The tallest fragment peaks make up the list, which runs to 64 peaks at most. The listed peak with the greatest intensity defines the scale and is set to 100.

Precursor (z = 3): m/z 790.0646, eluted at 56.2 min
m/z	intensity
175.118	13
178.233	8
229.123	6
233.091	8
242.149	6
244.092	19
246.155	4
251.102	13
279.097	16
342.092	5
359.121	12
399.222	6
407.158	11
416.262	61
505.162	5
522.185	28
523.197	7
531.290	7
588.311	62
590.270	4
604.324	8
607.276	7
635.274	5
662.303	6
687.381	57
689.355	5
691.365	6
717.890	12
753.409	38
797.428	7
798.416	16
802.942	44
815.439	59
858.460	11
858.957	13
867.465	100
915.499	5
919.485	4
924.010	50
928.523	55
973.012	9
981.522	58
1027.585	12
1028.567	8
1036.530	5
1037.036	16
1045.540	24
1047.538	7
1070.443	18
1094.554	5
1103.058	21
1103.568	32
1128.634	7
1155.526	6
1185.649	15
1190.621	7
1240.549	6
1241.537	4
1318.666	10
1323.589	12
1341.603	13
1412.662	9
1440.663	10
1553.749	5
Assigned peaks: none
Best hit: unidentified
Measured neutral mass: 2367.172 Da

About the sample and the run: Sampled organism(s): Pyropia haitanensis. Experimental condition: material: thalli; treatment: desiccation to 5% relative water content. The protein sample was treated with trypsin for digestion. Tandem mass spectra were obtained on Orbitrap Fusion Lumos by means of HCD fragmentation.